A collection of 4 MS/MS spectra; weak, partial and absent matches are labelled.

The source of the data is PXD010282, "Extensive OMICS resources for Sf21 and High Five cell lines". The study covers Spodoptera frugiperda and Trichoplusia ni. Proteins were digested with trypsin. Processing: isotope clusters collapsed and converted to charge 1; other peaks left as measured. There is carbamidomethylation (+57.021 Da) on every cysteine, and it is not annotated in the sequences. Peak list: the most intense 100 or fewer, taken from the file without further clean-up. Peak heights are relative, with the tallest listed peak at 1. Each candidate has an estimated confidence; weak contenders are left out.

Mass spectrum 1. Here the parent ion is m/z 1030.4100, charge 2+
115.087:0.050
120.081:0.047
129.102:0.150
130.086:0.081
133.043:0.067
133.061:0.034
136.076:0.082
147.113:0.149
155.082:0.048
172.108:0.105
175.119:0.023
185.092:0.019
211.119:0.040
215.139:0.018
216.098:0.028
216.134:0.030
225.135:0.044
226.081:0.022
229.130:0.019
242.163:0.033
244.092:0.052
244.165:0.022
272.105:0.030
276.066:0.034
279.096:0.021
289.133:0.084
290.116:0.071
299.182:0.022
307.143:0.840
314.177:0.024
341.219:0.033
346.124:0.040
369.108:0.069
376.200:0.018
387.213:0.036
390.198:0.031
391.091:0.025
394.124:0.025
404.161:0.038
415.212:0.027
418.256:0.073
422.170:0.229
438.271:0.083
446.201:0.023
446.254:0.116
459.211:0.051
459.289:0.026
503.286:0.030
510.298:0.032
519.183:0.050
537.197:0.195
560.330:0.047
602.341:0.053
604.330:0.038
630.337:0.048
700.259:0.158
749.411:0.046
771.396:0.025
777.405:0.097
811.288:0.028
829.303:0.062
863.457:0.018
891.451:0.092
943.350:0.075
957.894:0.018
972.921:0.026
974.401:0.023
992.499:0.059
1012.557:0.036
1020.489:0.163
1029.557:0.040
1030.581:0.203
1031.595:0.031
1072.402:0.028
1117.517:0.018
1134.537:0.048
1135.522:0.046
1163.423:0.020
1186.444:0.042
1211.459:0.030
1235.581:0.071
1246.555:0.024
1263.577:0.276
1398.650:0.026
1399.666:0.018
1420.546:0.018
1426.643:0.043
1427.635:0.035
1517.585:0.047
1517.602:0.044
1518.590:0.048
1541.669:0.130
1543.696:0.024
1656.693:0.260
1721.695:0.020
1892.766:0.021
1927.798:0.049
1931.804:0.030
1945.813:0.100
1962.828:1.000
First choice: none found
Measured neutral mass: 2058.805 Da

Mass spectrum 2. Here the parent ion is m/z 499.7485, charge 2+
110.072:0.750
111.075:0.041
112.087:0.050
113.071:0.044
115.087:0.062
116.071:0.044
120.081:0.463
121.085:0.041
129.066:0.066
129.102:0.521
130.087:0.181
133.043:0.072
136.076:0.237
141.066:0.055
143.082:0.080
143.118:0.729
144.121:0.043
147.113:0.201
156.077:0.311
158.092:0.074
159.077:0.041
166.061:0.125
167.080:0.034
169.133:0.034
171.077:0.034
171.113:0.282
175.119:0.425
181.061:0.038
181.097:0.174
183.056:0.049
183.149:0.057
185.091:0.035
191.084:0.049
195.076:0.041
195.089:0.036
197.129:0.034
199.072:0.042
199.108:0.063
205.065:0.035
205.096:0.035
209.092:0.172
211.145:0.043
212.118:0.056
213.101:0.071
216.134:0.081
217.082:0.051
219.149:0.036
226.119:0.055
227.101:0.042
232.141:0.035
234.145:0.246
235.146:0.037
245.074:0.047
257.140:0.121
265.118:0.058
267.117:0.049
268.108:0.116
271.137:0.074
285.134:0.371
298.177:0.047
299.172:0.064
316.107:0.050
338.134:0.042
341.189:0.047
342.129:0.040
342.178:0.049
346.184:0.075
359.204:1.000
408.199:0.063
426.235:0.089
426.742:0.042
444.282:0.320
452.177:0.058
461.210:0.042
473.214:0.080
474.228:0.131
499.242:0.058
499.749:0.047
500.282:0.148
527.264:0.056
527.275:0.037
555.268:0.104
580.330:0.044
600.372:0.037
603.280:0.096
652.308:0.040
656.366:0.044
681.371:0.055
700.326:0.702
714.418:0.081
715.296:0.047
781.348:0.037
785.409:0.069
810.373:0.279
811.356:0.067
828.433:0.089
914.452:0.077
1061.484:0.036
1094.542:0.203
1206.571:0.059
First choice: GIQPEDPSR (confidence 95%)
Formula: C41H67N13O16
Bonds covered: 6 of 8
Measured neutral mass: 997.482 Da
Residues the ladder does not order: G1-I2, P7-S8
Fragment ions:
112.087	imm R-17
143.118	a2
144.121	a2 13C
158.092	y1-17
171.113	b2
175.119	y1
299.172	b3
342.129	internal-PED
342.178	y3-17
359.204	y3
474.228	y4
499.749	parent^2+
603.280	y5
700.326	y6
810.373	y7-18
811.356	y7-17

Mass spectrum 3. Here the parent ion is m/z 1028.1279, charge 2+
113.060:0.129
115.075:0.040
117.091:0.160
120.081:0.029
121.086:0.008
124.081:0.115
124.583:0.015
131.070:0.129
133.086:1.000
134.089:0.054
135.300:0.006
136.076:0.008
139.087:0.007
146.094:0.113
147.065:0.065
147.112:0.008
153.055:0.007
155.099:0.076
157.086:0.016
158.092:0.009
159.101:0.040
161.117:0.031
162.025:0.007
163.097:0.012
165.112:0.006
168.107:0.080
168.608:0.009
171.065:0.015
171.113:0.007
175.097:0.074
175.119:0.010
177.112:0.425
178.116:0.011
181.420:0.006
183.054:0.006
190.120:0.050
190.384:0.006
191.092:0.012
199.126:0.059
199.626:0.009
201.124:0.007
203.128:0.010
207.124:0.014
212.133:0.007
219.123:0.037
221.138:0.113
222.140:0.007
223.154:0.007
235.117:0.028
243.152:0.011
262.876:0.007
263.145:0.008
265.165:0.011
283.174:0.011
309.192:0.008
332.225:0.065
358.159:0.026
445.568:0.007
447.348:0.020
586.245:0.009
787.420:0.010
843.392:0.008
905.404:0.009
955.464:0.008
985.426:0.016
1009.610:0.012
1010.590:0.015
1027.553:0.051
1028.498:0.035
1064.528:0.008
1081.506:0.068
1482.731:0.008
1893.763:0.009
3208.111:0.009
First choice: unassigned
Measured neutral mass: 2054.241 Da

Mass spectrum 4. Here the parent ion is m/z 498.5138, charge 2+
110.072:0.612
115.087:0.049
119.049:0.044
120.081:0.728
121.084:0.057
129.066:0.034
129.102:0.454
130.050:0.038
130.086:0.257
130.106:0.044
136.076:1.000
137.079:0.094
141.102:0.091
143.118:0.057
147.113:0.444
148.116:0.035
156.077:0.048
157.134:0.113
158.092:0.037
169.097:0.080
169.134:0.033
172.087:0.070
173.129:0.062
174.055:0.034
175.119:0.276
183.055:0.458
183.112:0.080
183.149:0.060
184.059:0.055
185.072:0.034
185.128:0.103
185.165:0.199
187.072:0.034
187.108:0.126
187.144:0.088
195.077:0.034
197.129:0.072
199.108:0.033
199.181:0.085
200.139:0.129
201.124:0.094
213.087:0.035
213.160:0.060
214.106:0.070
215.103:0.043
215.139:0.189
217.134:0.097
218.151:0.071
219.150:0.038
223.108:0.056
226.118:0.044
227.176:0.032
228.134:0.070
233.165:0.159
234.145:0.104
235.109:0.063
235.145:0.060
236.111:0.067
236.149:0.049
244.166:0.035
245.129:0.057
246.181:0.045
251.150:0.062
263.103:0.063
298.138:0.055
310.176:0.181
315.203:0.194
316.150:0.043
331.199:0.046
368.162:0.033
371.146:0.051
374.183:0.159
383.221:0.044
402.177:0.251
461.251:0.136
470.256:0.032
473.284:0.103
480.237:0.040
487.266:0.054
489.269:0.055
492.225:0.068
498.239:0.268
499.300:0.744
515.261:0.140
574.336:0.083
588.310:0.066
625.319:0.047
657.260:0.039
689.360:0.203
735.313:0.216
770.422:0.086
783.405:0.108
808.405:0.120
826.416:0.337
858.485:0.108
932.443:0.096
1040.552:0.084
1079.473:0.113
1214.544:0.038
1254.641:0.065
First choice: no confident match
Measured neutral mass: 995.013 Da